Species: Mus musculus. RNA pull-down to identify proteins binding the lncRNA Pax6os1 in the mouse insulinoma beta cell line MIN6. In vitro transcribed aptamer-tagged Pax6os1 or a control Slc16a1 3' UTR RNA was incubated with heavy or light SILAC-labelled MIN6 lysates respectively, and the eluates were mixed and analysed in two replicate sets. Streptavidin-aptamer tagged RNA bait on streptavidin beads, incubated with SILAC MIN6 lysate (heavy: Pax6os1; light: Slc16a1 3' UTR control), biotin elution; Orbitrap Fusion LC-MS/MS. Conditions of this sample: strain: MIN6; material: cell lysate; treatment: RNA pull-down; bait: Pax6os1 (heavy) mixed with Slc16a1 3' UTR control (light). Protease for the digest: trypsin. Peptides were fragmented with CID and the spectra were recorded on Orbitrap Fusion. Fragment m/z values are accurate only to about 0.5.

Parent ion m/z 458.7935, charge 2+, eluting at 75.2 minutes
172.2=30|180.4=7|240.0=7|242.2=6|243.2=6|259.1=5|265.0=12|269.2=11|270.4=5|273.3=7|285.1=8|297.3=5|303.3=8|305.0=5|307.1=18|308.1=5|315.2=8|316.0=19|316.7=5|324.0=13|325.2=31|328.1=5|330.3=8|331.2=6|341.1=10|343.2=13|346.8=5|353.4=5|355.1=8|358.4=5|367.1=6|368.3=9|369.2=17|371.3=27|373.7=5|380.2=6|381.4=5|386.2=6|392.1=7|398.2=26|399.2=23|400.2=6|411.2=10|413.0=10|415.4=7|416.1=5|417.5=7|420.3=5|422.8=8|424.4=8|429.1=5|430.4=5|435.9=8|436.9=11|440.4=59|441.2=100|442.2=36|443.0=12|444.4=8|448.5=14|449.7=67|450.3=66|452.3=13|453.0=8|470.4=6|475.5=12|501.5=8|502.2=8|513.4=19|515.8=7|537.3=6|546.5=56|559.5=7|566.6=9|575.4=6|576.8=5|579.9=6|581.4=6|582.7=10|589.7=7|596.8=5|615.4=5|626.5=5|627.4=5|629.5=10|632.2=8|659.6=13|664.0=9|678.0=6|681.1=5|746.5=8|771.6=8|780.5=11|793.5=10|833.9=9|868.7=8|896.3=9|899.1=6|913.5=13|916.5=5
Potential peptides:
1. QIEAK[+8.0142]ALK[+8.0142]	leaning, 80%
Marked peaks:
y4 475.5
y5 546.5
b2 242.2
b3 371.3
b6++ 325.2
y7-NH3 771.6
b3-H2O 353.4
b4-H2O 424.4
a3 343.2
precursor-H2O++ 449.7